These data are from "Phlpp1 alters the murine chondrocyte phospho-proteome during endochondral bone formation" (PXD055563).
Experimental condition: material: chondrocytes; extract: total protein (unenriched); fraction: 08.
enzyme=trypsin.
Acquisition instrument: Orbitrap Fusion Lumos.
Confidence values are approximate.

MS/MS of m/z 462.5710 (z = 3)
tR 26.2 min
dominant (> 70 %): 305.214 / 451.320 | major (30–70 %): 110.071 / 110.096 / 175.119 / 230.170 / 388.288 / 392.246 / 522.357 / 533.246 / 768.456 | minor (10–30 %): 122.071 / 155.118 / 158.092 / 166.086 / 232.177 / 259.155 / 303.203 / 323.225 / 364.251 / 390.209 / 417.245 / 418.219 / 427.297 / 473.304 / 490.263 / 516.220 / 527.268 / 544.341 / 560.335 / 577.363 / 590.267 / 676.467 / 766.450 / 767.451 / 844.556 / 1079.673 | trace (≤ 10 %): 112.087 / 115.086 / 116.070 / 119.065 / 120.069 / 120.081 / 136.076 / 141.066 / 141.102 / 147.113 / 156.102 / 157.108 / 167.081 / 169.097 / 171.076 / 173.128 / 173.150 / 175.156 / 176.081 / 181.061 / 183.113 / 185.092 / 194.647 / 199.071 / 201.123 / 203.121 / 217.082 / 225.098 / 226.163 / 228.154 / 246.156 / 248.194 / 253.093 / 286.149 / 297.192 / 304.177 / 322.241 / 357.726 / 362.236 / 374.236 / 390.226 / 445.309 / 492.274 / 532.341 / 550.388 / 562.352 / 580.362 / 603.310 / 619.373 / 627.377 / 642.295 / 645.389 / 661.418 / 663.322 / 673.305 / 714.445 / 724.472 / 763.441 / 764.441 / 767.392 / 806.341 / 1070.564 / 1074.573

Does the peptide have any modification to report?
Yep: a TMTpro tag on K9.

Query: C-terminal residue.
Lysine, i.e. K.

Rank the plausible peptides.
* RFNDGTDEK(tmtpro) (0.99)

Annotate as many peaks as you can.
112.087 [imm(R-NH3)] | 120.081 [imm(F)] | 226.163 [y1^2] | 304.177 [b2] | 305.214 [whole tag] | 390.209 [y4-NH3^2] | 390.226 [a3] | 418.219 [b3] | 451.320 [y1] | 516.220 [b4-NH3] | 533.246 [b4] | 562.352 [y2-H2O] | 580.362 [y2] | 590.267 [b5] | 673.305 [b6-H2O] | 806.341 [b7]

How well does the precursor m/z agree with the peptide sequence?
m/z (calc) = 462.5709; error = +0.3 ppm.

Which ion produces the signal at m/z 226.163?
The signal at m/z 226.163 is annotated y1^2: the last residue (K), charge 2+.

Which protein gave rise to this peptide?
ATP synthase F(1) complex subunit alpha, mitochondrial (Atp5f1a, Q03265), residues 231 to 239.